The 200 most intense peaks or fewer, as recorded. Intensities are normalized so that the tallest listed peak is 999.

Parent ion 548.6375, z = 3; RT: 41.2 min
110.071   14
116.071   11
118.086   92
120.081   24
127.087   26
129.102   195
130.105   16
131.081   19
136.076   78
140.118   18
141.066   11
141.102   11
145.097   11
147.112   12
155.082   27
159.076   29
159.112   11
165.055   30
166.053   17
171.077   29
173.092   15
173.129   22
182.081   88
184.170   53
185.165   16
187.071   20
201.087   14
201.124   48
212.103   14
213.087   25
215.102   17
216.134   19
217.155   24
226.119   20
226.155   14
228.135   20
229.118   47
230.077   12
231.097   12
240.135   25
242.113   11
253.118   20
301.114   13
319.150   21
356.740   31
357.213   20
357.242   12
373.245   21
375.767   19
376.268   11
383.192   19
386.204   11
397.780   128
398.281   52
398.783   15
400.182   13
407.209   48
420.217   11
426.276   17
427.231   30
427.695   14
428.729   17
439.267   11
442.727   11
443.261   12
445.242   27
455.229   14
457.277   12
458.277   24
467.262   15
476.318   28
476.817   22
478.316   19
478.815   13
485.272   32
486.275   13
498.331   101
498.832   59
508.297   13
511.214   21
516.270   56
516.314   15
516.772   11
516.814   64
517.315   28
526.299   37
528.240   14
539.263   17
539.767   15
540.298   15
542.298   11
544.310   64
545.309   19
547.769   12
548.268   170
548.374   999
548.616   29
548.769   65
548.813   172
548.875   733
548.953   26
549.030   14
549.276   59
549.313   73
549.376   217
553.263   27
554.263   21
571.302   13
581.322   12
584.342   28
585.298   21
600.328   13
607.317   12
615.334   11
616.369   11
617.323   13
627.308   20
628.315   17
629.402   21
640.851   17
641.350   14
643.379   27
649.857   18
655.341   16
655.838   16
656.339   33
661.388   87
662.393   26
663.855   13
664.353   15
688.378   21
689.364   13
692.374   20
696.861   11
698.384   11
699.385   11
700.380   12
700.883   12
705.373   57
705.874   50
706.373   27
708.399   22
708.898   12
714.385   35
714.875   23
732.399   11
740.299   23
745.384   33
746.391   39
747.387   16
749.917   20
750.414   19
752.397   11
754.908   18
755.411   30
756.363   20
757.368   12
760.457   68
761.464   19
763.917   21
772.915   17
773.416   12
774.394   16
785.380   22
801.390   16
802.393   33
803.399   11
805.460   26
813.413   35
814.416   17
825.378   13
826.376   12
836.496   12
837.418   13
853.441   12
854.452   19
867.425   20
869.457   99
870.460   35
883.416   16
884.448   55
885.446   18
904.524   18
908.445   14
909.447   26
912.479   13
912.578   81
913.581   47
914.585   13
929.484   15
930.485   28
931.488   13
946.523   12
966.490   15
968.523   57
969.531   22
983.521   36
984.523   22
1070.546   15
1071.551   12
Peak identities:
  118.09 y1
  201.12 a2
  217.16 y2
  229.12 b2
  301.11 internal NDA
  357.21 b3
  386.20 internal EKQ
  400.18 internal VNDA
  407.21 b7 2+
  442.73 b8 2+
  457.28 a4
  467.26 b4-H2O
  485.27 b4
  486.28 b4 13C
  584.34 b5
  643.38 y7-H2O
  655.34 b13-NH3 2+
  655.84 b13-NH3 2+ 13C
  661.39 y7
  662.39 y7 13C
  663.86 b13 2+
  664.35 b13 2+ 13C
  698.38 b6
  699.39 y14-H2O 2+
  705.37 b14-H2O 2+
  705.87 b14-H2O 2+ 13C
  706.37 b14-H2O 2+ 13C2
  708.40 y14 2+
  708.90 y14 2+ 13C
  714.39 b14 2+
  754.91 b15-H2O 2+
  755.41 b15-H2O 2+ 13C
  760.46 y8
  761.46 y8 13C
  763.92 b15 2+
  772.92 y15 2+
  773.42 y15 2+ 13C
  813.41 b7
  814.42 b7 13C
  867.43 b8-NH3
  884.45 b8
  885.45 b8 13C
  946.52 y10
  966.49 b9-NH3
  983.52 b9
  984.52 b9 13C
  1070.55 b10
  1071.55 b10 13C
Top hit: VEKQVNDAVSKGATVV
Reliability: confident, 99%
Other possibilities: none close
Modifications: none
Chemical formula: C70H122N20O25
Monoisotopic mass: 1642.8890 Da
Precursor mass error: +1.0 ppm
Backbone bonds with an ion: 13 of 15
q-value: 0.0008
From protein: Succinate-semialdehyde dehydrogenase, mitochondrial (ALDH5A1, P51649)
Protein's organism: Homo sapiens
Observed mass: 1642.891 Da

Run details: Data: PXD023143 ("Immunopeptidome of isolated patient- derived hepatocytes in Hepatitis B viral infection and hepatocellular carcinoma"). Sample: Homo sapiens. Recorded for this sample: extract: HLA-I bound peptides (immunoprecipitation). Protease treatment was omitted before the peptides were measured. Data were collected with HCD fragmentation on Orbitrap Fusion Lumos.